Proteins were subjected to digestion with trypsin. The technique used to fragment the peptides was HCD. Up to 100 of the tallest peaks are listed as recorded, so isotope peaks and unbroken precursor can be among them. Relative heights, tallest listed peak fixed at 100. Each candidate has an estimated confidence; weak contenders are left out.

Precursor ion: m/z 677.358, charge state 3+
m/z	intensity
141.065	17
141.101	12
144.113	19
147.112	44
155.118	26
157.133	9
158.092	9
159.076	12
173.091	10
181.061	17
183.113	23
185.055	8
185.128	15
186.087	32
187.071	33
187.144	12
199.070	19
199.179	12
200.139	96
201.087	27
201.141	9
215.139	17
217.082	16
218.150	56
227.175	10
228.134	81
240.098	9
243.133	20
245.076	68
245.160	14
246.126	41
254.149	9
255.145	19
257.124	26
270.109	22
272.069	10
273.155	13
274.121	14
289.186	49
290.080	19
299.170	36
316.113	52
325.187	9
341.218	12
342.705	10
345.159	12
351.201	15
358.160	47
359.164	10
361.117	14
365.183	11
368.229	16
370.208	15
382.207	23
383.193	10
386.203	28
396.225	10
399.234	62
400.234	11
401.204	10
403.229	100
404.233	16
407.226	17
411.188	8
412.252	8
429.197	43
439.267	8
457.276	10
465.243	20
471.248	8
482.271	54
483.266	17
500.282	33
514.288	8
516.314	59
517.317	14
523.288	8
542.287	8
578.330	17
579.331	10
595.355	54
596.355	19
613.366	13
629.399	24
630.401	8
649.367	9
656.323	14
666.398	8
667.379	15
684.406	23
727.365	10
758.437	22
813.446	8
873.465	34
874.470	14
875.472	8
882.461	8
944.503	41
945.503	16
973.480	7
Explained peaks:
147.112	y1 +K
218.150	y2 +A
289.186	y3 +A
403.229	y4 +N
516.314	y5 +I
629.399	y6 +L
758.437	y7 +E
873.465	y8 +D
944.503	y9 +A
228.134	b2 +NI
399.234	b3 +K[+43.0058]
500.282	b4 +T
613.366	b5 +I
684.406	b6 +A
342.705	b6²⁺
813.446	b7 +E
407.226	b7²⁺
973.480	b8 +C[+57.0215]
386.203	y4-NH3
382.207	b3-NH3
482.271	b4-H2O
595.355	b5-H2O
666.398	b6-H2O
667.379	b6-NH3
200.139	a2
157.133	int IA-CO
158.092	int NA-CO
159.076	int AD-CO
173.091	int AE-CO
185.128	int IA
186.087	int NA
187.071	int AD
187.144	int TI-CO
199.179	int LI-CO
201.087	int AE
215.139	int TI
217.082	int DE-CO
227.175	int LI
243.133	int EL
245.076	int DE
245.160	int K[+43.0058]T-CO
246.126	int C[+57.0215]L-CO
255.145	int K[+43.0058]T-H2O
257.124	int NAA
272.069	int EC[+57.0215]-H2O
273.155	int K[+43.0058]T
274.121	int C[+57.0215]L
290.080	int EC[+57.0215]
299.170	int INA
316.113	int ADE
341.218	int LIN
345.159	int C[+57.0215]LA
358.160	int DEL
361.117	int AEC[+57.0215]
370.208	int INAA
412.252	int LINA
429.197	int LADE
457.276	int K[+43.0058]TIA
201.141	a2 13C
359.164	int DEL 13C
400.234	b3 13C
404.233	y4 13C
517.317	y5 13C
596.355	b5-H2O 13C
630.401	y6 13C
874.470	y8 13C
875.472	y8 13C2
945.503	y9 13C
Top hit: NIK[+43.0058]TIAEC[+57.0215]LADELINAAK [0.85]
Chemical formula: C86H148N24O30S
Bonds covered: 16 of 17
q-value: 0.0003
Precursor neutral mass: 2029.052 Da
Residues the ladder does not order: N1-I2